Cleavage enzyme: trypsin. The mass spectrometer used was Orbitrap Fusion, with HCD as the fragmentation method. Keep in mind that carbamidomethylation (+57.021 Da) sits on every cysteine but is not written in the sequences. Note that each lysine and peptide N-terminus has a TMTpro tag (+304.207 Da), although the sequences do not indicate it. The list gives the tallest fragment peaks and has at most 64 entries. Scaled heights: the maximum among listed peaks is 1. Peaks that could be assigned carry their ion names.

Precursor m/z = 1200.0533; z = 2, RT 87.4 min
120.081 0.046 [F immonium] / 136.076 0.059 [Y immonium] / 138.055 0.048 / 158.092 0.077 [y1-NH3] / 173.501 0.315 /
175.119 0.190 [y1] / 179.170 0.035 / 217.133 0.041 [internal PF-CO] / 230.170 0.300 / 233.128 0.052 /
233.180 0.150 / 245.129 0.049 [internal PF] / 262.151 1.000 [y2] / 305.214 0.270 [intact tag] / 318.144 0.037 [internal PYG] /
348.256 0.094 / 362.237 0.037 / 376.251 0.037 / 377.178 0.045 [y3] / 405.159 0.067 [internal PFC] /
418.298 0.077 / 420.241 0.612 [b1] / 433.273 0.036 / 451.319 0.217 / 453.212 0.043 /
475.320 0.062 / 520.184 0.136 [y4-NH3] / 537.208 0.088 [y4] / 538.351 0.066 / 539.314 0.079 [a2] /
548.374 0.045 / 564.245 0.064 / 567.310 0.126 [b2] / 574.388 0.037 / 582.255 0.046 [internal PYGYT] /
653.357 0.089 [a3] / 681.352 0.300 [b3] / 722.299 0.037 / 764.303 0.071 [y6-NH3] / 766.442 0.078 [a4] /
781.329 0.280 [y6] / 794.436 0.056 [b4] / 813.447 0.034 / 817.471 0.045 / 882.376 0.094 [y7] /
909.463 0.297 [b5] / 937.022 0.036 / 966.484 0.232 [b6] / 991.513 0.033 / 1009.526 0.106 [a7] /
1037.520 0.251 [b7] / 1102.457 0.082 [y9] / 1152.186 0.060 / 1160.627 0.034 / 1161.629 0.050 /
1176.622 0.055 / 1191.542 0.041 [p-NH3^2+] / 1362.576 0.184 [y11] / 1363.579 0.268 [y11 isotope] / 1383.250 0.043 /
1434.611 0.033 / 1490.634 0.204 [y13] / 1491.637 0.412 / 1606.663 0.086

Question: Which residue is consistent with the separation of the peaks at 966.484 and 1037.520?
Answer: Gap of 71.036 observed, consistent with residue mass 71.037 for alanine (A).

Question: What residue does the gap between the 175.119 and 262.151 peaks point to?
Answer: The peaks are 87.032 apart, matching serine (S) with residue mass 87.032.

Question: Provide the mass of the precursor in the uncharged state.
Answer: The calculation (m/z − 1.00728) × 2 returns 2398.092 Da.

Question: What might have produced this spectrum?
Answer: DFNLDGAPYGYTPFCDSR
Probability correct: 99%